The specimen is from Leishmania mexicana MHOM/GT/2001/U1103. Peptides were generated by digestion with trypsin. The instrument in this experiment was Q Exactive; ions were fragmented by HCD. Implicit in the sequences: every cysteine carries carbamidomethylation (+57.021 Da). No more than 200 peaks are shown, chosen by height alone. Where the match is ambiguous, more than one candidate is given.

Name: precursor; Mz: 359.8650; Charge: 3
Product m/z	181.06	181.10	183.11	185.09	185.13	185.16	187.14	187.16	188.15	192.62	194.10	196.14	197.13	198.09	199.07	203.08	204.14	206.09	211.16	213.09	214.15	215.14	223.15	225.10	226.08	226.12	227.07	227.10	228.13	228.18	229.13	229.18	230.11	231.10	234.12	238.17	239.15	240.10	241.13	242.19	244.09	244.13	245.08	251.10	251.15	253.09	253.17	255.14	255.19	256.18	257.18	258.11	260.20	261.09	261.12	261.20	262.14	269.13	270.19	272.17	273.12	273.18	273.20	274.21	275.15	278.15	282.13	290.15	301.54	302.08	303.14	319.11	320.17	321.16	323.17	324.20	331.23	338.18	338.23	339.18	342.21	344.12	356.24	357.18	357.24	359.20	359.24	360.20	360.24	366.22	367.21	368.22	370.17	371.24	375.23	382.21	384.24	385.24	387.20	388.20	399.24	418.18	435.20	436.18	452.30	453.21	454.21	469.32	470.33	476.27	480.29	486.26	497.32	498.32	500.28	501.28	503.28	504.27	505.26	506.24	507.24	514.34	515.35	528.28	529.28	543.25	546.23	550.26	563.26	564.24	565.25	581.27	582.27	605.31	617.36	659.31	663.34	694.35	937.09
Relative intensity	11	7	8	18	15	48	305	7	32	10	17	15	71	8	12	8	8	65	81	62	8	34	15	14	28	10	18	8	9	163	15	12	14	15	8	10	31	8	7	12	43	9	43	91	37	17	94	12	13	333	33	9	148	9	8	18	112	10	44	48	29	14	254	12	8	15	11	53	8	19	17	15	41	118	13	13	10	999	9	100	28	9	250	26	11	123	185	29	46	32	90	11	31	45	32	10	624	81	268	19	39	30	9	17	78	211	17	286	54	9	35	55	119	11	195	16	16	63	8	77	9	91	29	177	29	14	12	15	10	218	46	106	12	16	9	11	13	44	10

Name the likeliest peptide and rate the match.
RVQLQDYR, 99%

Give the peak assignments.
| m/z | ion |
|---|---|
| 338.18 | y2 |
| 453.21 | y3 |
| 581.27 | y4 |
| 694.35 | y5 |
| 256.18 | b2 |
| 384.24 | b3 |
| 192.62 | b3++ |
| 497.32 | b4 |
| 320.17 | y2-H2O |
| 321.16 | y2-NH3 |
| 435.20 | y3-H2O |
| 436.18 | y3-NH3 |
| 563.26 | y4-H2O |
| 564.24 | y4-NH3 |
| 238.17 | b2-H2O |
| 239.15 | b2-NH3 |
| 366.22 | b3-H2O |
| 367.21 | b3-NH3 |
| 480.29 | b4-NH3 |
| 228.18 | a2 |
| 356.24 | a3 |
| 469.32 | a4 |
| 228.13 | VQ internal |
| 244.09 | QD internal |
| 357.18 | LQD internal |
| 229.18 | a2 isotope |
| 257.18 | b2 isotope |
| 339.18 | y2 isotope |
| 357.24 | a3 isotope |
| 385.24 | b3 isotope |
| 454.21 | y3 isotope |
| 470.33 | a4 isotope |
| 498.32 | b4 isotope |
| 565.25 | y4-NH3 isotope |
| 582.27 | y4 isotope |

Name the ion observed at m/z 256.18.
m/z 256.18 corresponds to b2, i.e. the first 2 residues (RV), charge 1+.